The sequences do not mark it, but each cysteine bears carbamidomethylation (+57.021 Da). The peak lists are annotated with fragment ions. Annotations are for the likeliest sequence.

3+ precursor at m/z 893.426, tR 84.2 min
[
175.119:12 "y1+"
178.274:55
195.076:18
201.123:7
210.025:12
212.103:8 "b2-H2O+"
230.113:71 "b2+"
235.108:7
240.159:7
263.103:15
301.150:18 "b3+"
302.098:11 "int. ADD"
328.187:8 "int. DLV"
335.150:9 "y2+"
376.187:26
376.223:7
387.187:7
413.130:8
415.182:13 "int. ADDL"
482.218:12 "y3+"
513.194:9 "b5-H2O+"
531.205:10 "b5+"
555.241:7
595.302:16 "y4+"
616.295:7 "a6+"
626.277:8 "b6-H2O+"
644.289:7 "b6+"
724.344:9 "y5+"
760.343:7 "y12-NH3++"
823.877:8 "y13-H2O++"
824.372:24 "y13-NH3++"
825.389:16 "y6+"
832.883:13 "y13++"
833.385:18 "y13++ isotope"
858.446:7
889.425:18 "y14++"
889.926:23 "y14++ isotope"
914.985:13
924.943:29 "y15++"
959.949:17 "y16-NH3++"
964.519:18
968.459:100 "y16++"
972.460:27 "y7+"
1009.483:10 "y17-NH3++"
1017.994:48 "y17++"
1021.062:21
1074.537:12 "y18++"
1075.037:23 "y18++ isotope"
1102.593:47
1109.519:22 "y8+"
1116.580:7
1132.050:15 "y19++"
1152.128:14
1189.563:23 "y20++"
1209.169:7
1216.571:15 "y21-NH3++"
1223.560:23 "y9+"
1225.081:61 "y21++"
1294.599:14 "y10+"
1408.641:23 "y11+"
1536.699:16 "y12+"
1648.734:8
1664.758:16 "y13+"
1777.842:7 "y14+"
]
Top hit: TQADDLVSAIQQNANHFTELFCR
Reliability: almost certain
Close rivals: none in contention
Modified residues: only the fixed ones
Chemical formula: C114H176N34O39S
Calculated mass: 2677.2555 Da
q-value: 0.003
Species: Saccharomyces cerevisiae
Observed mass: 2677.256 Da
Cleavage: one end was not made by the enzyme

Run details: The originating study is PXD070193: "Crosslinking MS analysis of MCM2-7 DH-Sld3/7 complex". Taxon: Saccharomyces cerevisiae. Experimental condition: run type: fraction series; material: purified MCM2-7 double hexamer-Sld3/Sld7 protein complex; treatment: BS3 crosslinking; dose: 5 mM BS3; extract: tryptic peptides, size exclusion enriched crosslinked peptides; fraction: SEC fraction 7. The proteins underwent trypsin digestion. Acquisition was done on Orbitrap Fusion Lumos.